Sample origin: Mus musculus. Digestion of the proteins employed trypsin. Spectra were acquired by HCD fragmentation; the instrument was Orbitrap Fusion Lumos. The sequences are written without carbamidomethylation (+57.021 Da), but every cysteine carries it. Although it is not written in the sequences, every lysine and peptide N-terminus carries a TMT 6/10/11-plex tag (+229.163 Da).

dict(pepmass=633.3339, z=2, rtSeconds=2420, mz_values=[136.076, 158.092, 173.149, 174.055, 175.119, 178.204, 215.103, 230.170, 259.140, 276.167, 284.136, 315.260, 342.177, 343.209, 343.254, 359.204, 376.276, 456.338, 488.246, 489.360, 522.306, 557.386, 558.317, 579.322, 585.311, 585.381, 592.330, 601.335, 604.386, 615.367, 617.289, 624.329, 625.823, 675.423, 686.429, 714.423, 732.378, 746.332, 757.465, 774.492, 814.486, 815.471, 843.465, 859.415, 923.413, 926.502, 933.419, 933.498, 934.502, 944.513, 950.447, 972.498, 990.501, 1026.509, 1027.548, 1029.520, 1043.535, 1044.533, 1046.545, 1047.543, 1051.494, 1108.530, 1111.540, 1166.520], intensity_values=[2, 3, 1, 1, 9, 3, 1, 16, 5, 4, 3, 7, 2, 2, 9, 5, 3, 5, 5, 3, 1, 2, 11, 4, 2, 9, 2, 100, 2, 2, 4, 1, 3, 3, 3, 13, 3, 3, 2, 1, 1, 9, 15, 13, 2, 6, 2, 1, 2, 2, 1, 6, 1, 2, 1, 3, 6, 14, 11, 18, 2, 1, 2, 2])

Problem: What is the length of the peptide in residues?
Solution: A total of 8 residues.

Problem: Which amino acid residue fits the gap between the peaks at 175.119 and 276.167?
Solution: Gap of 101.048 observed, consistent with residue mass 101.048 for threonine (T).

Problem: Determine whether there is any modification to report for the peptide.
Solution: Yep: oxidation on M6.

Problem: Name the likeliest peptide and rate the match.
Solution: ILEEEM(+15.99)TR - 99%

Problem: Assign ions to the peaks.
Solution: 158.092 = y1-NH3+, 175.119 = y1+, 230.170 = tag ion, 259.140 = y2-NH3+, 276.167 = y2+, 315.260 = a1+, 343.254 = b1+, 359.204 = y3-CH4SO+, 456.338 = b2+, 488.246 = y4-CH4SO+, 557.386 = a3+, 585.381 = b3+, 601.335 = p-CH4SO++, 617.289 = y5-CH4SO+, 624.329 = p-H2O++, 686.429 = a4+, 714.423 = b4+, 746.332 = y6-CH4SO+, 815.471 = a5+, 843.465 = b5+, 859.415 = y7-CH4SO+, 923.413 = y7+, 926.502 = b6-CH4SO+, 972.498 = b6-H2O+, 990.501 = b6+, 1027.548 = b7-CH4SO+

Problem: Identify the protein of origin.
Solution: Phosphatidylcholine translocator ABCB4 (Abcb4, P21440), residues 105 to 112.

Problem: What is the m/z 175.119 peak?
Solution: The ion at m/z 175.119 is y1+, corresponding to the last residue (R), charge 1+.

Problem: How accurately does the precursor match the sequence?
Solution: From the calculated m/z, 633.3341, an error of -0.3 ppm follows.

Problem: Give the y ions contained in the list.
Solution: y1, y2 and y7.